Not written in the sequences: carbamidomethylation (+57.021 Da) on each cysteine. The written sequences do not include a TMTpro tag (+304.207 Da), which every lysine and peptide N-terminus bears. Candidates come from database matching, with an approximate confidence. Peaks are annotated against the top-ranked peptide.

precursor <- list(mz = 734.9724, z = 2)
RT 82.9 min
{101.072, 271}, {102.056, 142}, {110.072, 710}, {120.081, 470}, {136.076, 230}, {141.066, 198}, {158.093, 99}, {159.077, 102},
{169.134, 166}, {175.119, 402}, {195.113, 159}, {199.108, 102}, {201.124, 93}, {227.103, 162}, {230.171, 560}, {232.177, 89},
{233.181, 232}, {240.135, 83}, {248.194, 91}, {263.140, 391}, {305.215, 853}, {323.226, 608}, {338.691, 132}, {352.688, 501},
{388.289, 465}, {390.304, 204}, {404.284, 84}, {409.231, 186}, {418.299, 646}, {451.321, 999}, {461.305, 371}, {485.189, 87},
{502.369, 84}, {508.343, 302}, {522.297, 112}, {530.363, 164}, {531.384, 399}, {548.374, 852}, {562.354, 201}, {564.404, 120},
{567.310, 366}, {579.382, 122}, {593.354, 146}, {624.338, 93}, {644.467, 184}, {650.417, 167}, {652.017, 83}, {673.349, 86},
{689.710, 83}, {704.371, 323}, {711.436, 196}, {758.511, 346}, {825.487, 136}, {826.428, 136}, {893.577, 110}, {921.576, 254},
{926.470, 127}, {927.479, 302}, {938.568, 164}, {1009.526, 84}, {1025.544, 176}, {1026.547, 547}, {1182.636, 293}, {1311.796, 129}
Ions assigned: 451.321 y1; 548.374 y2; 711.436 y3; 825.487 y4; 938.568 y5; 418.299 b1; 531.384 b2; 644.467 b3; 758.511 b4; 921.576 b5; 530.363 y2-H2O; 390.304 a1; 893.577 a5; 136.076 Y immonium; 305.215 tag ion
Leading candidate: LILNYPK, probability 99%
Mods: only the fixed ones
Explained intensity: 34%
Cleavages seen: 6 of 6
From protein: Neurofibromin (NF1, P21359)
Organism: Homo sapiens
Measured neutral mass: 1467.930 Da
Order not fixed by the main ion series: none

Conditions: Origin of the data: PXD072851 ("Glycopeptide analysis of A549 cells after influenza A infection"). Experimental condition: organism: Homo sapiens; influenza A virus; strain: A549; material: cells; fraction: F13. Protein cleavage by trypsin. The data were collected using HCD fragmentation.